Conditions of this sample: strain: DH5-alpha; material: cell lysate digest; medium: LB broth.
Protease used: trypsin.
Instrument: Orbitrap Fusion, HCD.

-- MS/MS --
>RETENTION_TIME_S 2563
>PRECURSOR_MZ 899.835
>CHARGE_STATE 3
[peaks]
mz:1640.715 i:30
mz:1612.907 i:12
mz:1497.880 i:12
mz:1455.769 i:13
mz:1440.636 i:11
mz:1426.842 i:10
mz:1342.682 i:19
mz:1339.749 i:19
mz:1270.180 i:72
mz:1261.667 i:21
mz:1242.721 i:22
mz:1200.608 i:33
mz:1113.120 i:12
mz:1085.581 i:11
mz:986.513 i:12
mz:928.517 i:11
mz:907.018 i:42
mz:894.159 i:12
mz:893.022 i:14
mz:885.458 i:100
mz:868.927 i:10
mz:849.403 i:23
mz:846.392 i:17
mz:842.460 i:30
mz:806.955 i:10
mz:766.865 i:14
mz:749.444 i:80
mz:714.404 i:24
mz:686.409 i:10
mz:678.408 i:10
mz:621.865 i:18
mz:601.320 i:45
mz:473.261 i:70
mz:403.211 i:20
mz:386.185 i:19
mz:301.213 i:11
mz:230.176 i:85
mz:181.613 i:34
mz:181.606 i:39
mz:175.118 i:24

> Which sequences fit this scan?
#1 [TMT6plex]-AGDQIQSGVDAAIK[TMT6plex]PGNTLPMR: almost certain, 99%

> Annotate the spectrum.
175.118: y1, 386.185: y3-NH3, 403.211: y3, 473.261: b3, 601.320: b4, 621.865: y9^2, 678.408: y10^2, 686.409: a5, 714.404: b5, 749.444: y12^2, 806.955: y13^2, 842.460: b6, 885.458: y8, 894.159: precursor-NH3^3, 907.018: b14^2, 928.517: y16^2, 986.513: b8, 1085.581: b9, 1113.120: y19^2, 1200.608: b10, 1242.721: y9, 1342.682: b12, 1426.842: y11, 1455.769: b13, 1497.880: y12, 1612.907: y13

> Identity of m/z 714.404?
m/z 714.404 is labelled b5, which refers to the first 5 residues (AGDQI), charge 1+.

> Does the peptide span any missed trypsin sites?
Zero missed sites.